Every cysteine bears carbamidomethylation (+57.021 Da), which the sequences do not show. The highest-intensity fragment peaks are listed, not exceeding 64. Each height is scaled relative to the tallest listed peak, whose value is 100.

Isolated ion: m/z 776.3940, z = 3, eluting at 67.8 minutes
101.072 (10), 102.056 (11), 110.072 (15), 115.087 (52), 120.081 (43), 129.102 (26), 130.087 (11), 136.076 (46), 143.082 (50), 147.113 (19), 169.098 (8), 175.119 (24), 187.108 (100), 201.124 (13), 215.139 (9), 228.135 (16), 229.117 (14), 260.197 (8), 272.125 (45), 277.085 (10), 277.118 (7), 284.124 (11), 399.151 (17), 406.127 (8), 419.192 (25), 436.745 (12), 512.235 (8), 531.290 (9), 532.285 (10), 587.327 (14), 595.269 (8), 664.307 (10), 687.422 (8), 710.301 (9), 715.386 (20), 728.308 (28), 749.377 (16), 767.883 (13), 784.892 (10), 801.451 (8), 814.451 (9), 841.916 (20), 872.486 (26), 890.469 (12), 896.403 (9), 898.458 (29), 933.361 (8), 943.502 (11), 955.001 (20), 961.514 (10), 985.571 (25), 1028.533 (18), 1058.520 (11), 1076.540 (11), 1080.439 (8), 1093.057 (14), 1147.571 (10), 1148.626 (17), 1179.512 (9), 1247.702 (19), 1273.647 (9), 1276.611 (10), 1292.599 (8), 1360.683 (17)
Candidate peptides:
1. [+43.0058]-VEFLLNAHSSKDEVQNAVQR (almost certain, 99%)
PTMs: carbamylation on the N-terminus; Chemical formula: C99H159N31O34; Mass error: -2.7 ppm; Share of listed intensity explained: 49%; Bond coverage: 15 of 19; Species: Homo sapiens; Stretches of unproven order: S10-K11, N16-Q19
Annotated peaks: 101.072: immonium Q; 102.056: immonium E; 110.072: immonium H; 115.087: a1; 120.081: immonium F; 143.082: b1; 175.119: y1; 201.124: int EV-CO; 228.135: int LN; 229.117: int EV; 272.125: b2; 277.118: int EF; 419.192: b3; 587.327: y5; 715.386: y6; 749.377: y13²⁺; 784.892: y14²⁺; 814.451: y7; 841.916: y15²⁺; 898.458: y16²⁺; 943.502: y8; 955.001: y17²⁺; 1028.533: y18²⁺; 1058.520: y9; 1093.057: y19²⁺; 1273.647: y11; 1360.683: y12

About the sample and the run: Organism of origin: Homo sapiens. The sample: material: liver tissue; method: LC-MS/MS, Q Exactive HF. enzyme=trypsin. Peptide fragmentation: HCD.